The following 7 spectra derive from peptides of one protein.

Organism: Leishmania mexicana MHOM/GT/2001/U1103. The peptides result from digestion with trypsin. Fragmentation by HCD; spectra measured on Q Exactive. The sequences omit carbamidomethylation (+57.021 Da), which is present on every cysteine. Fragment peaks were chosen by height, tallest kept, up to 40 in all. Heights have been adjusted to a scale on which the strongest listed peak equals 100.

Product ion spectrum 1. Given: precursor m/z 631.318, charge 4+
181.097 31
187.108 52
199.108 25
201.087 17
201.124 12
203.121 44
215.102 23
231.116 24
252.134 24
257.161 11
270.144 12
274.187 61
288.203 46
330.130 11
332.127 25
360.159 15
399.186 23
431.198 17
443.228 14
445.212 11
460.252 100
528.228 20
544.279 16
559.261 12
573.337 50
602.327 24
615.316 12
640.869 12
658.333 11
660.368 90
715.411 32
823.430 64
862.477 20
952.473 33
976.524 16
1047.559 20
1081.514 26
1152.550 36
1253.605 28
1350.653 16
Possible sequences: {"VMEALAGTNVSVPTAEEYSLGEVR": "secure, 99%"}
Ion assignments: internal PT-18 = 181.097 | internal VS = 187.108 | internal PT = 199.108 | internal EA = 201.087 | internal SL = 201.124 | a(2) = 203.121 | b(2) = 231.116 | internal PTA-18 = 252.134 | y(2)-17 = 257.161 | internal PTA = 270.144 | y(2) = 274.187 | internal AEE = 330.130 | internal MEA = 332.127 | b(3) = 360.159 | internal PTAE = 399.186 | b(4) = 431.198 | y(4)-17 = 443.228 | internal MEAL = 445.212 | y(4) = 460.252 | internal PTAEE = 528.228 | b(5) = 544.279 | y(5) = 573.337 | b(6) = 615.316 | y(6) = 660.368 | y(7) = 823.430 | y(8) = 952.473 | y(9) = 1081.514 | y(10) = 1152.550 | y(11) = 1253.605 | y(12) = 1350.653

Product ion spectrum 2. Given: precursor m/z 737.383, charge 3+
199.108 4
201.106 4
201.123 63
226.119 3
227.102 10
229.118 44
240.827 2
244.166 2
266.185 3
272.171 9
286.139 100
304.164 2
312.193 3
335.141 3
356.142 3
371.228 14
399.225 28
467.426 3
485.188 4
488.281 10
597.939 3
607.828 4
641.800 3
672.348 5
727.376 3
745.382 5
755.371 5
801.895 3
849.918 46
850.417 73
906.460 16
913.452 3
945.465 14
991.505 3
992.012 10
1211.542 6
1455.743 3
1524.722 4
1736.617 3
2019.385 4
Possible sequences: {"DLGLIPEEELRAEQEAIER": "secure, 99%"}
Ion assignments: internal PE-28 = 199.108 | a(2) = 201.123 | internal PE = 227.102 | b(2) = 229.118 | b(3) = 286.139 | y(2) = 304.164 | a(4) = 371.228 | b(4) = 399.225 | internal PEEE = 485.188 | y(4) = 488.281 | y(10)(2+) = 607.828 | y(11)(2+) = 672.348 | y(6)-18 = 727.376 | y(6) = 745.382 | y(14)(2+) = 849.918 | y(14)(2+)+i = 850.417 | y(15)(2+) = 906.460 | y(8) = 945.465 | y(17)(2+) = 991.505

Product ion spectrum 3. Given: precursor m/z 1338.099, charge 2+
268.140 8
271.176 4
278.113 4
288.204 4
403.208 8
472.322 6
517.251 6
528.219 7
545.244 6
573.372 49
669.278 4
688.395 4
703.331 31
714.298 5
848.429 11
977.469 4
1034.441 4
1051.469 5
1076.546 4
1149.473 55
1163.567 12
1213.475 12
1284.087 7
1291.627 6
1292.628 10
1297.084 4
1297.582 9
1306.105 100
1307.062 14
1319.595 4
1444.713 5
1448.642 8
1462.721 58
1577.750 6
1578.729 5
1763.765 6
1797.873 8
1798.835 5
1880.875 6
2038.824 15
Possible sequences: {"(-17.03)-QRYNWM(+15.99)GYDGIESVECDTALLR": "secure, 99%"}
Ion assignments: b(2) = 268.140 | y(2)-17 = 271.176 | internal YN = 278.113 | y(2) = 288.204 | a(3) = 403.208 | y(4) = 472.322 | a(4) = 517.251 | b(4)-17 = 528.219 | b(4) = 545.244 | y(5) = 573.372 | y(6) = 688.395 | b(5)-17 = 714.298 | y(7) = 848.429 | y(8) = 977.469 | b(8)-64 = 1034.441 | y(9) = 1076.546 | b(9)-64 = 1149.473 | y(10) = 1163.567 | b(9) = 1213.475 | y(11) = 1292.628 | prec-64(2+) = 1306.105 | y(13)-18 = 1444.713 | y(13) = 1462.721 | y(14) = 1577.750 | b(15)-64 = 1763.765 | y(17)-64 = 1880.875 | b(17)-64 = 2038.824

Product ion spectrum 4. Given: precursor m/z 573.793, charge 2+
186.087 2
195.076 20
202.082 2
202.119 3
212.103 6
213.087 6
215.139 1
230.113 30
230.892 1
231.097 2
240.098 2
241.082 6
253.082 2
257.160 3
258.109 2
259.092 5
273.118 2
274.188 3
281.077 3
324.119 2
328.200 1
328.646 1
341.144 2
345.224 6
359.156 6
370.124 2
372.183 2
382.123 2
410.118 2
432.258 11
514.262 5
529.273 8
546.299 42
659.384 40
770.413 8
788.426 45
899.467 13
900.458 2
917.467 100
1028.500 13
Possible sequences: {"TQEEINSAVR": "secure, 99%"}
Ion assignments: internal NS = 202.082 | a(2) = 202.119 | b(2)-18 = 212.103 | b(2)-17 = 213.087 | b(2) = 230.113 | internal EE-28 = 231.097 | internal QE-18 = 240.098 | internal EE-18 = 241.082 | y(2)-17 = 257.160 | internal QE = 258.109 | internal EE = 259.092 | internal NSA = 273.118 | y(2) = 274.188 | y(3)-17 = 328.200 | b(3)-18 = 341.144 | y(3) = 345.224 | b(3) = 359.156 | y(4) = 432.258 | y(9)-18(2+) = 514.262 | y(5)-17 = 529.273 | y(5) = 546.299 | y(6) = 659.384 | y(7)-18 = 770.413 | y(7) = 788.426 | y(8) = 917.467 | y(9)-17 = 1028.500

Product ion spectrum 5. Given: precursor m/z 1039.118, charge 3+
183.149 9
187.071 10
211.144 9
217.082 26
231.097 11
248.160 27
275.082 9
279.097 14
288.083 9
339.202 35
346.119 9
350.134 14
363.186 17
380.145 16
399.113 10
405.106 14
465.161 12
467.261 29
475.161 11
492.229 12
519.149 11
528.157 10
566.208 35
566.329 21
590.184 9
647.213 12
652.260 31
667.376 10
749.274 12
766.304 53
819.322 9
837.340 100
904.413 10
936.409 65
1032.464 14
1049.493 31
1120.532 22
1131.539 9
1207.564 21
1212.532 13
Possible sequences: {"DAYDTPLQQVTEEDGDMSALVANCEDTK": "secure, 99%"}
Ion assignments: internal PL-28 = 183.149 | b(2) = 187.071 | internal PL = 211.144 | internal DT = 217.082 | internal TE = 231.097 | y(2) = 248.160 | internal NC = 275.082 | internal YD = 279.097 | internal DGD = 288.083 | internal PLQ = 339.202 | internal ANC = 346.119 | b(3) = 350.134 | y(3) = 363.186 | internal YDT = 380.145 | internal CED = 405.106 | b(4) = 465.161 | internal PLQQ = 467.261 | internal ANCE = 475.161 | y(4) = 492.229 | internal NCED = 519.149 | b(5) = 566.208 | internal PLQQV = 566.329 | y(5) = 652.260 | internal PLQQVT = 667.376 | y(6)-17 = 749.274 | y(6) = 766.304 | y(7) = 837.340 | y(8) = 936.409 | b(9) = 1032.464 | y(9) = 1049.493 | y(10) = 1120.532 | b(10) = 1131.539 | y(11) = 1207.564

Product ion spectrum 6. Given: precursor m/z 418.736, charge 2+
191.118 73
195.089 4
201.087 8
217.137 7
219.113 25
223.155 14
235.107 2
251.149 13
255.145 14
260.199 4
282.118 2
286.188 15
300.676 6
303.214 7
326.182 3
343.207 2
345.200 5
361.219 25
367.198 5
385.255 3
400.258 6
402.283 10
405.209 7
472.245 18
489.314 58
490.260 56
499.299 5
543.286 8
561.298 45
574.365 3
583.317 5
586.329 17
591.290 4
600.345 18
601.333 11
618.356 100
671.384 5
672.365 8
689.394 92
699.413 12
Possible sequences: {"FAESVRK": "secure, 99%"}
Ion assignments: a(2) = 191.118 | internal AE = 201.087 | b(2) = 219.113 | y(2)-17 = 286.188 | y(5)-18(2+) = 300.676 | y(2) = 303.214 | internal SVR = 343.207 | y(6)(2+) = 345.200 | y(3)-17 = 385.255 | y(3) = 402.283 | y(4) = 489.314 | y(5)-18 = 600.345 | y(5)-17 = 601.333 | y(5) = 618.356 | y(6)-18 = 671.384 | y(6)-17 = 672.365 | y(6) = 689.394

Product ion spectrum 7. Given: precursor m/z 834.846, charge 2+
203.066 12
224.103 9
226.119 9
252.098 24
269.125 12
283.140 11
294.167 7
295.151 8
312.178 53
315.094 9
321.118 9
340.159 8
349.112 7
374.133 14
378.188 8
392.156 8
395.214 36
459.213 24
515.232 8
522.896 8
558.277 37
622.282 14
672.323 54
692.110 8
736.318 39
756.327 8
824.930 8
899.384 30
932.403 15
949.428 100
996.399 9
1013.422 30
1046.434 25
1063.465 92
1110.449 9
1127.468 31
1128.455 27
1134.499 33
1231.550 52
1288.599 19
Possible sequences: {"SDNGPANNYNYM(+15.99)HR": "secure, 99%"}
Ion assignments: b(2) = 203.066 | internal GPA = 226.119 | internal NGP = 269.125 | internal PAN = 283.140 | y(2)-18 = 294.167 | y(2)-17 = 295.151 | y(2) = 312.178 | internal NGPA = 340.159 | b(4) = 374.133 | internal NNY = 392.156 | y(3)-64 = 395.214 | y(3) = 459.213 | y(4)-64 = 558.277 | y(4) = 622.282 | y(5)-64 = 672.323 | y(5) = 736.318 | y(6) = 899.384 | y(7)-64 = 949.428 | y(7)-17 = 996.399 | y(7) = 1013.422 | y(8)-64 = 1063.465 | y(8)-17 = 1110.449 | y(8) = 1127.468

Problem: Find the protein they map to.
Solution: Uncharacterized protein (LMXM_19_1160, E9AS67).

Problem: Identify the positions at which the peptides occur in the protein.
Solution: QRYNWMGYDGIESVECDTALLR (8-29), SDNGPANNYNYMHR (30-43), DLGLIPEEELRAEQEAIER (60-78), TQEEINSAVR (165-174), VMEALAGTNVSVPTAEEYSLGEVR (217-240), DAYDTPLQQVTEEDGDMSALVANCEDTK (274-301), FAESVRK (303-309).

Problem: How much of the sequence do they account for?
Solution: 124 out of 369 residues (34%).